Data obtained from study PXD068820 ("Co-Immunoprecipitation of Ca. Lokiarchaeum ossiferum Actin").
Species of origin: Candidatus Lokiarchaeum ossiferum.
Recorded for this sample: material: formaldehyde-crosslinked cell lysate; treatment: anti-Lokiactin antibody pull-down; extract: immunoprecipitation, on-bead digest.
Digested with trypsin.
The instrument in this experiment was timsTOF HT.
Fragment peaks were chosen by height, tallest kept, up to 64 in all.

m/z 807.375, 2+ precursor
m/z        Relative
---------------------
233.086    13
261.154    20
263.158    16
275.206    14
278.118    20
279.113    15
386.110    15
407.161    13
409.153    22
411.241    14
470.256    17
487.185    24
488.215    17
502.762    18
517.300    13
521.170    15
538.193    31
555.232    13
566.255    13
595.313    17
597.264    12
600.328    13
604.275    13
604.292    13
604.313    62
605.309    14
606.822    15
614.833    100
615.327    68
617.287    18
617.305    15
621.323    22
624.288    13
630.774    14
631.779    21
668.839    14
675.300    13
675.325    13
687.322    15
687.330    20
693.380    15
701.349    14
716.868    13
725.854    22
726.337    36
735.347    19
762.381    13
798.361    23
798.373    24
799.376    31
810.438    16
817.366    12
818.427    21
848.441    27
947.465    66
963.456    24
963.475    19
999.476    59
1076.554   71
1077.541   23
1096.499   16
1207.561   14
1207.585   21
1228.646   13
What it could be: {"YNEMLDIDETDKK": "confident"}
Molecular formula: C68H108N16O27S | Explained intensity: 23% | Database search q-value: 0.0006 | Taxon: Candidatus Lokiarchaeum | Observed mass: 1612.735 Da
Marked peaks: 275.206 is y(2) | 735.347 is y(6) | 848.441 is y(7) | 963.456 is y(8) | 1076.554 is y(9) | 1207.585 is y(10) | 604.292 is y(10)^2 | 725.854 is y(12)^2 | 278.118 is b(2) | 407.161 is b(3) | 538.193 is b(4) | 521.170 is b(4)-NH3 | 798.361 is precursor-H2O^2 | 488.215 is internal-NEML